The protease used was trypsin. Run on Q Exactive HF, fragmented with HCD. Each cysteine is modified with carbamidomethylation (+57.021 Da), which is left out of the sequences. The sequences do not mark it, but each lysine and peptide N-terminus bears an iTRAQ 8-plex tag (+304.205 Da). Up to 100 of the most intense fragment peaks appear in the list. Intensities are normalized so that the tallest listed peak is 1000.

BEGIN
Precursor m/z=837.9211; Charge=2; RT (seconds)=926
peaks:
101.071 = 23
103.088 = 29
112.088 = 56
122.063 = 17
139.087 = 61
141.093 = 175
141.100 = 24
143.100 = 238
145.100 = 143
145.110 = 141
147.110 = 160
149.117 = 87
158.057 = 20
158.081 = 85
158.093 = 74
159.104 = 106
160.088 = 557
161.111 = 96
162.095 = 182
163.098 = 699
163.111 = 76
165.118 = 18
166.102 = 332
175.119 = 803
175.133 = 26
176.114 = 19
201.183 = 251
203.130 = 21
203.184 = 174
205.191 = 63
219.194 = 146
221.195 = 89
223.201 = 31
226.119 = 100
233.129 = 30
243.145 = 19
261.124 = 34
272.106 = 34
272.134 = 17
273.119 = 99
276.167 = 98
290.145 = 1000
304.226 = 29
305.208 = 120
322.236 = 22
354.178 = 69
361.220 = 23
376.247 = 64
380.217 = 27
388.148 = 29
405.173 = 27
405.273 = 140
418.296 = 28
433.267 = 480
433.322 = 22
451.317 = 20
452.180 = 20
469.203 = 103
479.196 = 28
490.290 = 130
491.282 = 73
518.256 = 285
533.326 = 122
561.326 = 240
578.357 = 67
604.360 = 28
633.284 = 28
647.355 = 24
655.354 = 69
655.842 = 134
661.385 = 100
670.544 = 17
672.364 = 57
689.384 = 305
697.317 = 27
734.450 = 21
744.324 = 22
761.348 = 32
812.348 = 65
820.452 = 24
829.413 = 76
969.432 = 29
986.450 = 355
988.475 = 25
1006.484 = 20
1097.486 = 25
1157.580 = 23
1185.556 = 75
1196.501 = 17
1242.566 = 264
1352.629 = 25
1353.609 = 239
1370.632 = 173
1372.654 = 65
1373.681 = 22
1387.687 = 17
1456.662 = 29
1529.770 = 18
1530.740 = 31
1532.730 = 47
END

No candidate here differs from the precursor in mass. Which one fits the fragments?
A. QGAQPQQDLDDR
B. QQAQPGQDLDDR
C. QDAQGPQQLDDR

QGAQPQQDLDDR, candidate A. Count the b and y ions that match: 14 for A, 10 for B and 7 for C.

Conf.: 0.99
Labelled peaks: 175.12 y1, 290.15 y2, 405.17 y3, 518.26 y4, 633.28 y5, 761.35 y6, 986.45 y8, 1185.56 y10, 1242.57 y11, 433.27 b1, 490.29 b2, 561.33 b3, 689.38 b4, 1157.58 b8, 158.09 y1-NH3, 272.13 y2-H2O, 273.12 y2-NH3, 388.15 y3-NH3, 744.32 y6-NH3, 969.43 y8-NH3, 1097.49 y9-NH3, 672.36 b4-NH3, 405.27 a1, 533.33 a3, 829.41 precursor-NH3++, 226.12 internal-QP, 354.18 internal-QPQ, 469.20 internal-PQQD, 697.32 internal-PQQDLD, 101.07 Imm-Q, 112.09 Imm-R-NH3